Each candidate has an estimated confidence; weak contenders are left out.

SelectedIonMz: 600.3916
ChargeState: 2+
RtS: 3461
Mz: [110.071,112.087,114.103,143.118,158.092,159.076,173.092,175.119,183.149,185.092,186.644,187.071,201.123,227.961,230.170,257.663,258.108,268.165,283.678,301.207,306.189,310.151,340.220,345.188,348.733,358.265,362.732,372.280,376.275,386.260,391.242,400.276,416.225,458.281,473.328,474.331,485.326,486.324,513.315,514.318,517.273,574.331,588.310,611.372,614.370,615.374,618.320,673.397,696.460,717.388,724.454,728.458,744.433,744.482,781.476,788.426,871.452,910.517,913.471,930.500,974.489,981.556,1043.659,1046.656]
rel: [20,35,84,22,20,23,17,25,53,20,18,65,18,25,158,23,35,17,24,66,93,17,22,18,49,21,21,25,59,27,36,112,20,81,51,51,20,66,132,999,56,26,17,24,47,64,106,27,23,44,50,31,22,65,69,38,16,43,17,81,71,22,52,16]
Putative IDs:
  [+229.1629]-GVVELPK[+229.1629] | very likely
PTMs: a TMT 6/10/11-plex tag on the N-terminus and a TMT 6/10/11-plex tag on K7; Elemental formula: C50[13C]8H100N10[15N]2O14; Share of listed intensity explained: 10%; Bond coverage: 5 of 6; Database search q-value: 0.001; Measured neutral mass: 1198.769 Da; Order not shown by the fragments: G1-V2
What each peak is:
  376.275 y1
  473.328 y2
  386.260 b2
  485.326 b3
  614.370 b4
  358.265 a2
  230.170 whole tag

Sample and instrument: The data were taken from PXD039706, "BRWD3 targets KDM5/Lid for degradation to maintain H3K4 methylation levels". The origin of the sample is Drosophila melanogaster. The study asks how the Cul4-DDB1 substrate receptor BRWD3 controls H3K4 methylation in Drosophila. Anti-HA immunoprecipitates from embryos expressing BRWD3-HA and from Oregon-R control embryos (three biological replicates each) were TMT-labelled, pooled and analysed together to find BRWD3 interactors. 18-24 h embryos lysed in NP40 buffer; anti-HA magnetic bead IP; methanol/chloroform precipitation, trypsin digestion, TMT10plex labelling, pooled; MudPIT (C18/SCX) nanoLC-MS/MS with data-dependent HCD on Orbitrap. Sample details: material: embryos; time: 18-24 h after egg laying; extract: anti-HA immunoprecipitation; mixed conditions: BRWD3-HA IP and Oregon-R control IP, 3 replicates each. The digestion used trypsin. Instrument: Orbitrap Fusion, HCD.